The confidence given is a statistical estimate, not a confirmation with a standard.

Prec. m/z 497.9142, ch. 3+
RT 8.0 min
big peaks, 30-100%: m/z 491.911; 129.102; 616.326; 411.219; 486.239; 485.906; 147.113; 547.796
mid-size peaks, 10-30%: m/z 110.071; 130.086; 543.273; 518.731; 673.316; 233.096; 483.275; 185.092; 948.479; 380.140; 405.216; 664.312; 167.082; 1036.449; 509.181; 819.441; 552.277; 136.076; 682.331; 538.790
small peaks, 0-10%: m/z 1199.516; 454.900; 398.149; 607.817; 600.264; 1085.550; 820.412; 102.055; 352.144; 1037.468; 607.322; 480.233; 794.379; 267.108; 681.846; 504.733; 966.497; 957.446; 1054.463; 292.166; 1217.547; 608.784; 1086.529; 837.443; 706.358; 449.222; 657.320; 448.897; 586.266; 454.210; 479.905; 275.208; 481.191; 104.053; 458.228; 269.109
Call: EMHEIREEYKK - 99%
Calculated mass: 1490.7188 Da | Share of listed intensity explained: 69% | Bond coverage: 7 of 10 | Source protein: Ornithine cyclodeaminase (MMP1218, Q6LXX7) | Location: 192-202 | Neutral mass: 1490.721 Da
Fragment ions: 147.113 (y(1)); 275.208 (y(2)); 483.275 (y(7) 2+); 547.796 (y(8) 2+); 616.326 (y(9) 2+); 411.219 (y(9) 3+); 681.846 (y(10) 2+); 454.900 (y(10) 3+); 398.149 (b(3)); 1054.463 (b(8)); 673.316 (b(10) 2+); 129.102 (y(1)-H2O); 130.086 (y(1)-NH3); 538.790 (y(8)-H2O 2+); 607.322 (y(9)-H2O 2+); 607.817 (y(9)-NH3 2+); 380.140 (b(3)-H2O); 509.181 (b(4)-H2O); 454.210 (b(7)-H2O 2+); 1036.449 (b(8)-H2O); 518.731 (b(8)-H2O 2+); 1199.516 (b(9)-H2O); 600.264 (b(9)-H2O 2+); 664.312 (b(10)-H2O 2+); 102.055 (a(1)); 233.096 (a(2)); 491.911 (precursor-H2O 3+); 267.108 (int(HE)); 269.109 (int(MH)); 292.166 (int(YK)); 104.053 (imm M); 110.071 (imm H); 136.076 (imm Y)

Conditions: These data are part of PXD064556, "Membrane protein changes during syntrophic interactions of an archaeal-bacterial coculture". The study's record names Nitratidesulfovibrio vulgaris str. Hildenborough and Methanococcus maripaludis S2. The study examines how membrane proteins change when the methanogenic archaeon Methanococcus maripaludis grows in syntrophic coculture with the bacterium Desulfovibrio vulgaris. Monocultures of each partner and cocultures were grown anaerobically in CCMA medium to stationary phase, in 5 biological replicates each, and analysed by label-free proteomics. Sample conditions: treatment: monoculture; material: whole cells; medium: CCMA medium, anaerobic, 37 °C; time: stationary phase. The proteins were cleaved with trypsin. Instrument: Orbitrap Exploris 480; fragmentation: HCD.